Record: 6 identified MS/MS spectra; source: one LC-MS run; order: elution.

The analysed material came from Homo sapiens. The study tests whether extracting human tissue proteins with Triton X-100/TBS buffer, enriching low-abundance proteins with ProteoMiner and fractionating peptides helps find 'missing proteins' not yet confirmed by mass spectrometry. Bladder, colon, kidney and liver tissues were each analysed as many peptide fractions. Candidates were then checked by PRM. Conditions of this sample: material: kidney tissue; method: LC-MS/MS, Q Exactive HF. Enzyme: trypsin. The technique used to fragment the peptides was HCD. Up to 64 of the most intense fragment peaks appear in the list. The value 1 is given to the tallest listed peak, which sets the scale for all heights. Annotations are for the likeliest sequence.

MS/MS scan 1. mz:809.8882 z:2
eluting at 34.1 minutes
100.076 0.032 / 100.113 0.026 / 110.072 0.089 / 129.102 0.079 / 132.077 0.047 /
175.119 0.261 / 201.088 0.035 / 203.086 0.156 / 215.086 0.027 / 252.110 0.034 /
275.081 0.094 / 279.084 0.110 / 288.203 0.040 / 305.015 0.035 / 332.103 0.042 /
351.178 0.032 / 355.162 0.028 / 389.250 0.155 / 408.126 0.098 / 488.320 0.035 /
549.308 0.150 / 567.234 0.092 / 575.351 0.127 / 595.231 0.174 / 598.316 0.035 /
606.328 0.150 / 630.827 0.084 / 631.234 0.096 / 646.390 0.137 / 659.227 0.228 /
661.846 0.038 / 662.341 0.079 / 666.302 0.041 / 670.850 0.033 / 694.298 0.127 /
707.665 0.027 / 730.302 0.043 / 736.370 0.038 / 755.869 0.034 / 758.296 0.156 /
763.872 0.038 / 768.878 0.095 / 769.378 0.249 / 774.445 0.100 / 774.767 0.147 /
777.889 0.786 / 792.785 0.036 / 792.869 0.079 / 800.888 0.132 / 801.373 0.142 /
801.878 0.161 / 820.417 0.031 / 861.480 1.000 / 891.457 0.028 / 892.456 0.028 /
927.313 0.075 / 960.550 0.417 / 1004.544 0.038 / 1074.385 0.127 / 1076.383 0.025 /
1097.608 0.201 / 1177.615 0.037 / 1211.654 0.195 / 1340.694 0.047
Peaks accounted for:
* 175.119 = y1
* 288.203 = y2
* 389.250 = y3
* 488.320 = y4
* 575.351 = y5
* 646.390 = y6
* 774.445 = y7
* 861.480 = y8
* 960.550 = y9
* 1097.608 = y10
* 549.308 = y10++
* 1211.654 = y11
* 606.328 = y11++
* 1340.694 = y12
* 670.850 = y12++
* 736.370 = y13++
* 279.084 = b2
* 408.126 = b3
* 659.227 = b5
* 758.296 = b6
* 661.846 = y12-H2O++
* 662.341 = y12-NH3++
* 215.086 = b2-CH4SO
* 595.231 = b5-CH4SO
* 694.298 = b6-CH4SO
* 631.234 = a5
* 730.302 = a6
* 777.889 = precursor-CH4SO++
* 800.888 = precursor-H2O++
* 801.373 = precursor-NH3++
* 252.110 = NH internal
* 351.178 = NHV internal
* 110.072 = immonium H
* 801.878 = precursor-NH3++ isotope
Possible sequences:
1) M(ox)MENHVSQASVTIR (probable, 90%)
2) MM(ox)ENHVSQASVTIR (outside chance, 5%)

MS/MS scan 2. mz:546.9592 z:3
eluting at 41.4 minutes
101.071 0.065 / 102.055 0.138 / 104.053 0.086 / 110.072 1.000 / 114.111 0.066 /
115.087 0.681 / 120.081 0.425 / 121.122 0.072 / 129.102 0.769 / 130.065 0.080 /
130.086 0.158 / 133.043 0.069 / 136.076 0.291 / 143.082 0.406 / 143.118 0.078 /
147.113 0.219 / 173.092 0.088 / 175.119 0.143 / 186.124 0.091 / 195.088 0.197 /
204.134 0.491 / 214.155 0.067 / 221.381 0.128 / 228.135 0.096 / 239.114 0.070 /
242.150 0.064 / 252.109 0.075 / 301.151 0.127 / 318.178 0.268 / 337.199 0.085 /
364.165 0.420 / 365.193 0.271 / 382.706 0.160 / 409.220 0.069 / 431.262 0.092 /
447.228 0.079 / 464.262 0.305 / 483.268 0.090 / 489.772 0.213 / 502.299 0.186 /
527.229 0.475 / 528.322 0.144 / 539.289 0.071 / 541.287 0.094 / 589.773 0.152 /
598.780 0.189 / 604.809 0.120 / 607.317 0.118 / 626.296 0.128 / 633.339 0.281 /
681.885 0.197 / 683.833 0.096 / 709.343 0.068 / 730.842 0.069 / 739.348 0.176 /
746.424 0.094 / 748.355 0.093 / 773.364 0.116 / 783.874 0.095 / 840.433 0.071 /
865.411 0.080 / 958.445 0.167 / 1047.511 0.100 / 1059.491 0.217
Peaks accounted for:
* 147.113 = y1
* 204.134 = y2
* 318.178 = y3
* 431.262 = y4
* 502.299 = y5
* 633.339 = y6
* 746.424 = y7
* 1047.511 = y10
* 195.088 = b2
* 252.109 = b3
* 365.193 = b4
* 464.262 = b5
* 382.706 = b8++
* 447.228 = b9++
* 604.809 = b12++
* 129.102 = y1-H2O
* 130.086 = y1-NH3
* 186.124 = y2-H2O
* 301.151 = y3-NH3
* 337.199 = a4
* 541.287 = precursor-NH3+++
* 228.135 = GGI internal
* 102.055 = immonium E
* 104.053 = immonium M
* 110.072 = immonium H
Possible sequences:
1) HGGIVKGDEIMAINGK (secure, 99%)
Further peaks fit a co-eluting peptide: AAEGIHTGQFVYC(cam)GK/3 at m/z 546.60, with b2 143.082, y3 364.165, y4 527.229, y5 626.296, y6 773.364, b9 865.411, y8 958.445, y9 1059.491

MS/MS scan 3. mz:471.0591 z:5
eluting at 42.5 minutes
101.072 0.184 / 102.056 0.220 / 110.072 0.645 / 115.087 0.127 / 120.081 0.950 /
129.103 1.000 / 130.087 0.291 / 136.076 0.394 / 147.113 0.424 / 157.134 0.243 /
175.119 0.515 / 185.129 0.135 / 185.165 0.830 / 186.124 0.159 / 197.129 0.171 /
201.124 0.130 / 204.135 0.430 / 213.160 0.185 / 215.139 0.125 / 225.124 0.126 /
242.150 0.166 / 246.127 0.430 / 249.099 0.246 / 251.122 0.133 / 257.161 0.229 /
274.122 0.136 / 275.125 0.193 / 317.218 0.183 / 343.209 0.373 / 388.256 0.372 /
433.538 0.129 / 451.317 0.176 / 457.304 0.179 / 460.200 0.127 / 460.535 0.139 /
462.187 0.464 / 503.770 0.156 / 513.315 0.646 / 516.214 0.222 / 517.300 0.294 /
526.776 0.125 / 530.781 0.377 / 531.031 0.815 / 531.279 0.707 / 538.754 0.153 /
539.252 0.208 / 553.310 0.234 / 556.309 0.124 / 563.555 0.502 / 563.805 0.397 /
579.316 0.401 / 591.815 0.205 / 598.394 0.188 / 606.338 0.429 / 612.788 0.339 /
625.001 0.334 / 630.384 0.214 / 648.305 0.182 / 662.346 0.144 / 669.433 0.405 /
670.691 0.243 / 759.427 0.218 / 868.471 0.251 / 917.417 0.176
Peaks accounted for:
* 147.113 = y1
* 204.135 = y2
* 317.218 = y3
* 388.256 = y4
* 517.300 = y5
* 630.384 = y6
* 759.427 = y7
* 868.471 = y15++
* 579.316 = y15+++
* 625.001 = y16+++
* 670.691 = y17+++
* 213.160 = b2
* 129.103 = y1-H2O
* 130.087 = y1-NH3
* 186.124 = y2-H2O
* 185.165 = a2
* 242.150 = ALG internal
* 101.072 = immonium Q
* 102.056 = immonium E
* 110.072 = immonium H
Possible sequences:
1) VIQHHPDRHETLKELEALGK at M+1 (probable, 90%)

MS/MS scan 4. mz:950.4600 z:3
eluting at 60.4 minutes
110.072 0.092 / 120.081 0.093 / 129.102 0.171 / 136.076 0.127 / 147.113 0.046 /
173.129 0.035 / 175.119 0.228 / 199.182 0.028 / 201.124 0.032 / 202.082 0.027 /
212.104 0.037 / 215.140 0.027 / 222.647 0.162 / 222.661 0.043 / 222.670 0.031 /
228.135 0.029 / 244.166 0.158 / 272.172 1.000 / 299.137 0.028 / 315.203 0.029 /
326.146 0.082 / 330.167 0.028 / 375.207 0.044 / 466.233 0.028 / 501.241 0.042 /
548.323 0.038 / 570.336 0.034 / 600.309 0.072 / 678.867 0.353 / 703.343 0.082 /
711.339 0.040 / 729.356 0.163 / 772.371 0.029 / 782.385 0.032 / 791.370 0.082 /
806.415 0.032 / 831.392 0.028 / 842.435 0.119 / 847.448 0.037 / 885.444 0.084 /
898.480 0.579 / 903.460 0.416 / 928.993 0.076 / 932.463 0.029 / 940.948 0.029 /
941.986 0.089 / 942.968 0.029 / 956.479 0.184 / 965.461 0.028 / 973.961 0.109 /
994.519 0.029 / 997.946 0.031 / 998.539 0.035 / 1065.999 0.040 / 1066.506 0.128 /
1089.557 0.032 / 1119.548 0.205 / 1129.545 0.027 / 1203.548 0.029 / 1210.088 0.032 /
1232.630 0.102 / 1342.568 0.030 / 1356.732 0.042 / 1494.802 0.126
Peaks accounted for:
* 175.119 = y1
* 272.172 = y2
* 501.241 = y4
* 600.309 = y5
* 729.356 = y6
* 842.435 = y7
* 956.479 = y8
* 1119.548 = y9
* 1232.630 = y10
* 973.961 = y17++
* 703.343 = b6
* 903.460 = b8
* 711.339 = y6-H2O
* 965.461 = y17-NH3++
* 1129.545 = y20-NH3++
* 772.371 = b7-H2O
* 885.444 = b8-H2O
* 173.129 = TV-CO internal
* 201.124 = TV internal
* 202.082 = NS internal
* 212.104 = PN internal
* 228.135 = VQ internal
* 326.146 = PNN internal
* 136.076 = immonium Y
Possible sequences:
1) KMDTVQSIPNNSTNSLYNLEVNDPR (probable, 90%)

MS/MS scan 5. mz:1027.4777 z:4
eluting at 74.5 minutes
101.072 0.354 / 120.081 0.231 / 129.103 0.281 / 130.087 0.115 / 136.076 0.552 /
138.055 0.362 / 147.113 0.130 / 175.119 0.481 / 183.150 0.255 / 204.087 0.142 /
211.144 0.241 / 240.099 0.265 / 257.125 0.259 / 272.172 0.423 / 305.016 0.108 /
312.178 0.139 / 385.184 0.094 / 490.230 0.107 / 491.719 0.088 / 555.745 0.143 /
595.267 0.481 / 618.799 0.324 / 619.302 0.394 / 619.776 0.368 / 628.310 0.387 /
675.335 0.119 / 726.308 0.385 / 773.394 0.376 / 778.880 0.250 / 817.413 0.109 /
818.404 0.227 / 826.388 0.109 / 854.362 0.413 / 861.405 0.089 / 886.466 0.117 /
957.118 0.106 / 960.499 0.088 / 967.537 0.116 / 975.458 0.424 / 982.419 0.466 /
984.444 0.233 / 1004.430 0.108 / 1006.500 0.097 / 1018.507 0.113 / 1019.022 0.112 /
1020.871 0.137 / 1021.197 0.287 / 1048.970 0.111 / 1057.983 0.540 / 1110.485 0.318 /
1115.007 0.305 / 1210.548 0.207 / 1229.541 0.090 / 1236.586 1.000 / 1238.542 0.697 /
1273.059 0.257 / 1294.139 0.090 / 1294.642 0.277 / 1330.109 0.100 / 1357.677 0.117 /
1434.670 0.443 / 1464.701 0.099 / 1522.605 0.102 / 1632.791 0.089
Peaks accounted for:
* 175.119 = y1
* 312.178 = y2
* 826.388 = y6
* 1236.586 = y10
* 618.799 = y10++
* 1464.701 = y12
* 861.405 = y15++
* 1229.541 = y21++
* 1273.059 = y22++
* 1434.670 = y25++
* 595.267 = b5
* 726.308 = b6
* 854.362 = b7
* 982.419 = b8
* 491.719 = b8++
* 1110.485 = b9
* 555.745 = b9++
* 1238.542 = b10
* 619.776 = b10++
* 1048.970 = y18-NH3++
* 1210.548 = a10
* 183.150 = PL-CO internal
* 211.144 = PL internal
* 257.125 = QQ internal
* 385.184 = QQQ internal
* 101.072 = immonium Q
* 120.081 = immonium F
* 136.076 = immonium Y
* 619.302 = y10++ isotope
Possible sequences:
1) RGSMYMQQQQPLLSTQDFNMAADIDPQNADVYHHR at M+1 (probable, 90%)

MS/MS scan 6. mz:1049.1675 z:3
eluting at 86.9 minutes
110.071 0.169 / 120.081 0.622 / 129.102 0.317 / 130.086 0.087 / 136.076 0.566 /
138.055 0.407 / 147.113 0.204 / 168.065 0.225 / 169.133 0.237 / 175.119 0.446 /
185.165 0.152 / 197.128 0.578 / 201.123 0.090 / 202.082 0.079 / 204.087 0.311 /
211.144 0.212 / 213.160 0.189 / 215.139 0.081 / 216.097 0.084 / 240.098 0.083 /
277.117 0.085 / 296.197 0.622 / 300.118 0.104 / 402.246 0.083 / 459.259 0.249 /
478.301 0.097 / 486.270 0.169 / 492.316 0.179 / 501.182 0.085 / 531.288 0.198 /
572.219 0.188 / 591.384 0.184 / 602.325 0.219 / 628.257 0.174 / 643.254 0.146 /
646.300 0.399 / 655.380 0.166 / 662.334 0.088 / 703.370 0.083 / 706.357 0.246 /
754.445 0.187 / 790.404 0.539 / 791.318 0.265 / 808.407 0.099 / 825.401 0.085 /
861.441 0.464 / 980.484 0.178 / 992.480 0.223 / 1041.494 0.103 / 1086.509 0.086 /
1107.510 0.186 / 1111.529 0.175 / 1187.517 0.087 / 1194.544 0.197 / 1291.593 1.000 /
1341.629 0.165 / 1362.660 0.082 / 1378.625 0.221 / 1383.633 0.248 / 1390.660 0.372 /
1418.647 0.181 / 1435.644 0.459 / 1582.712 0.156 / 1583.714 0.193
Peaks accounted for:
* 175.119 = y1
* 402.246 = y3
* 531.288 = y4
* 602.325 = y5
* 703.370 = y6
* 790.404 = y7
* 861.441 = y8
* 992.480 = y9
* 1107.510 = y10
* 1194.544 = y11
* 1291.593 = y12
* 646.300 = y12++
* 1378.625 = y13
* 1435.644 = y14
* 1582.712 = y15
* 215.139 = b2
* 197.128 = b2-H2O
* 296.197 = b3-H2O
* 492.316 = b5-H2O
* 591.384 = b6-H2O
* 754.445 = b7-H2O
* 201.123 = TV internal
* 300.118 = PSD internal
* 459.259 = PVVY internal
* 628.257 = PDGTEQ internal
* 120.081 = immonium F
* 136.076 = immonium Y
* 1583.714 = y15 isotope
Possible sequences:
1) LTVPVVYPDGTEQYFGSPSDMASTAENIR at M+1 (probable, 90%)